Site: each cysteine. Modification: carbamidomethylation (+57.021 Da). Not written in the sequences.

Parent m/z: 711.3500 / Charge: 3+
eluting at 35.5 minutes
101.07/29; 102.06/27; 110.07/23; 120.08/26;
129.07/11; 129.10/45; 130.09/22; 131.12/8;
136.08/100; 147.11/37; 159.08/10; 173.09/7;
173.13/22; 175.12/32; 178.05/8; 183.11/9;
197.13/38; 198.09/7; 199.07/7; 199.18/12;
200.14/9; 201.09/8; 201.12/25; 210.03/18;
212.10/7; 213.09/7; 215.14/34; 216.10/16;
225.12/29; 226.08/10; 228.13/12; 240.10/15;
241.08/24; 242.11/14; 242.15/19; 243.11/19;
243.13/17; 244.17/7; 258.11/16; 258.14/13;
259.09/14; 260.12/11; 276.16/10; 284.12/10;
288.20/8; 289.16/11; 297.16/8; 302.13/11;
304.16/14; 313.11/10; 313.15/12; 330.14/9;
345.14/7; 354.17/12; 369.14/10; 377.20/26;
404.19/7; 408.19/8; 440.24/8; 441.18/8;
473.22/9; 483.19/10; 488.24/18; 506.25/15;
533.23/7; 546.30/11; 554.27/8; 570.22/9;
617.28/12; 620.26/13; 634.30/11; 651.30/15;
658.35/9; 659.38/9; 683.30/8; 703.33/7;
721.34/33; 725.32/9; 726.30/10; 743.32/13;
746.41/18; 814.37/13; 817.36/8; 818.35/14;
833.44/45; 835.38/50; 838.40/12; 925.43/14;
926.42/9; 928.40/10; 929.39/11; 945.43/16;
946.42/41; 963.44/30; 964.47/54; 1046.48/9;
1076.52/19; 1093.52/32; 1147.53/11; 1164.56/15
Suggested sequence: ELEEQNLSLIQNSQETEK (prob. 99%)
Mass error: +0.0 ppm; Share of listed intensity explained: 39%; Cleavages seen: 11 of 17; Protein match: Cilia- and flagella-associated protein 100 (CFAP100, Q494V2); Position in protein: 396-413; Protein's organism: Homo sapiens; Residues whose order the peaks leave open: E1-L2, E3-N6, L7-L9
Fragment matches:
| m/z | ion |
|---|---|
| 147.11 | y1 +K |
| 276.16 | y2 +E |
| 377.20 | y3 +T |
| 506.25 | y4 +E |
| 634.30 | y5 +Q |
| 721.34 | y6 +S |
| 835.38 | y7 +N |
| 963.44 | y8 +Q |
| 1076.52 | y9 +I |
| 243.13 | b2 +EL |
| 743.32 | b6 |
| 129.10 | y1-H2O |
| 130.09 | y1-NH3 |
| 258.14 | y2-H2O |
| 488.24 | y4-H2O |
| 617.28 | y5-NH3 |
| 703.33 | y6-H2O |
| 817.36 | y7-H2O |
| 818.35 | y7-NH3 |
| 945.43 | y8-H2O |
| 946.42 | y8-NH3 |
| 473.22 | y8-H2O++ |
| 225.12 | b2-H2O |
| 354.17 | b3-H2O |
| 725.32 | b6-H2O |
| 726.30 | b6-NH3 |
| 838.40 | b7-H2O |
| 925.43 | b8-H2O |
| 102.06 | a1 |
| 215.14 | a2 |
| 330.14 | int(QNS) |
| 345.14 | int(SQE) |
| 101.07 | imm(Q) |

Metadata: The sample was prepared from Homo sapiens. Conditions of this sample: material: ejaculated spermatozoa. Protease for the digest: trypsin. The technique used to fragment the peptides was HCD.